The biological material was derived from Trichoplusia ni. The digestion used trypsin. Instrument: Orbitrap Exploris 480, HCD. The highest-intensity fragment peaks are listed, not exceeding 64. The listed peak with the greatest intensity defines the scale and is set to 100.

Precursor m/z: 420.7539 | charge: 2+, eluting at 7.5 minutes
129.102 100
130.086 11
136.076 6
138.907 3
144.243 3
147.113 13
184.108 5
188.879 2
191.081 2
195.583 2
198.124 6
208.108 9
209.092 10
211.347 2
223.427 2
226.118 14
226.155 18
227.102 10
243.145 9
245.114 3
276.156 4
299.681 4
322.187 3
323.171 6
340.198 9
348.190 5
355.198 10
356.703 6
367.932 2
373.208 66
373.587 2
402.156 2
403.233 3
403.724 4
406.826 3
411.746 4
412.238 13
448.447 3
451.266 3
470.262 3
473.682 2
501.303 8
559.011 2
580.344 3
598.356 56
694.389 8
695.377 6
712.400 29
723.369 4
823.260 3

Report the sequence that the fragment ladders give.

Precursor m/z 420.7539, charge 2+, neutral mass 839.493 Da.

The y ladder begins at 19.018 (water plus a proton) and is read from the C-terminus:
y1 147.113: +128.095 = K
y2 276.156: +129.043 = E
y3 373.208: +97.052 = P
y4 501.303: +128.095 = K
y5 598.356: +97.053 = P
y6 712.400: +114.044 = N
From the last y ion to the whole peptide (MH+): 128.10 = K

Reading the b ions from the N-terminus, with a proton (1.007) as the start:
b2 243.145: +242.138 = perhaps E + L/I, or K + N (order unknown)
b3 340.198: +97.053 = P
b? 694.389: +354.191 = an unassigned stretch
Last b ion to MH+ minus water: 128.10 = K

It matches KNPKPEK, which is 839.487 Da by calculation.

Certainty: good, 90%
Fragment annotation: 129.102 y1-H2O | 130.086 y1-NH3 | 147.113 y1 | 209.092 internal PE-H2O | 226.118 b2-NH3 | 226.155 internal PK | 227.102 internal PE | 243.145 b2 | 276.156 y2 | 299.681 y5²⁺ | 322.187 b3-H2O | 323.171 b3-NH3 | 340.198 b3 | 348.190 y6-NH3²⁺ | 355.198 y3-H2O | 356.703 y6²⁺ | 373.208 y3 | 411.746 precursor-H2O²⁺ | 412.238 precursor-NH3²⁺ | 451.266 b4-NH3 | 501.303 y4 | 580.344 y5-H2O | 598.356 y5 | 694.389 b6 | 695.377 y6-NH3 | 712.400 y6